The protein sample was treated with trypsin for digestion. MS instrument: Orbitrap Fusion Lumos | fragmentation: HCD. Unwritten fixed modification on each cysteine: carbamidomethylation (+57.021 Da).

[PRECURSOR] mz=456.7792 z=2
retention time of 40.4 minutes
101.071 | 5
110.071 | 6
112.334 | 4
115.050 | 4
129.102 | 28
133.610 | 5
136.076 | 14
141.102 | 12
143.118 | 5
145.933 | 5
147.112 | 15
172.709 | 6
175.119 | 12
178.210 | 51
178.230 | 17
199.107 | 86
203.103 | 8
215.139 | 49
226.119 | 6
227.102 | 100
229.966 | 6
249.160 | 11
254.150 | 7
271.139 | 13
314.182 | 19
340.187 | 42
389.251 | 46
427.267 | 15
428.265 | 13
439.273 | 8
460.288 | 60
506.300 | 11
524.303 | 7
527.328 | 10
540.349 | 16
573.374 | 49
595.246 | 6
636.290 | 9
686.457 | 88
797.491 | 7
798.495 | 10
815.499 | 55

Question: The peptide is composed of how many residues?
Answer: It contains 7 residues.

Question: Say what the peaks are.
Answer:
227.102 b2
686.457 y5
199.107 a2
460.288 y3
815.499 y6
573.374 y4
389.251 y2
340.187 b3
129.102 y1-18
314.182 int(AK(+114.04))
540.349 int(LLAK(+114.04))
147.112 y1
427.267 int(LAK(+114.04))
506.300 b5-18
524.303 b5
797.491 y6-18

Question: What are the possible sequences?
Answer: PELLAK(+114.04)K
Confidence in the match: very high

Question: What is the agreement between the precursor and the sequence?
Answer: Calc. m/z 456.7793, error -0.2 ppm.

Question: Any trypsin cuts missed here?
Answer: None.